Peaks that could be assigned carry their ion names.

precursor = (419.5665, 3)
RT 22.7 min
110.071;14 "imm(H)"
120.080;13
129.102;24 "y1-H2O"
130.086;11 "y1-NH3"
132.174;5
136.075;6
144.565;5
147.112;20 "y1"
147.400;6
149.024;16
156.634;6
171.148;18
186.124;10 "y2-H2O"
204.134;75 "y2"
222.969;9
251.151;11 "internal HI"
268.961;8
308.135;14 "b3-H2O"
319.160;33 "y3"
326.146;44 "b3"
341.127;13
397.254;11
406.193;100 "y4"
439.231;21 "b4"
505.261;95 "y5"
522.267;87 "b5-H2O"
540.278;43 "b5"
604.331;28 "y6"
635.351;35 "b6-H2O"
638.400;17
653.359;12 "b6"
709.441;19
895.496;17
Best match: TSHITIVVSDGK
Probability correct: 0.99
Other candidates: none close
Modified residues: none | Theoretical neutral mass: 1255.6772 Da | Mass error: +0.4 ppm | Explained intensity: 80% | Bonds covered: 9 of 11 | Source protein: Large ribosomal subunit protein uL22 (rplV, Q99S26) | Protein positions: 100-111 | Observed mass: 1255.678 Da | Residues the ladder does not order: T1-H3

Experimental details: Sample: Staphylococcus aureus. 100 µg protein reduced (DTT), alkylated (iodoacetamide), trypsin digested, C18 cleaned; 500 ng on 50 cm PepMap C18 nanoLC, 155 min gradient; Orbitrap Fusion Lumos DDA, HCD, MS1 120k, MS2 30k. Enzymatic digestion was performed using trypsin. Which instrument? Orbitrap Fusion Lumos.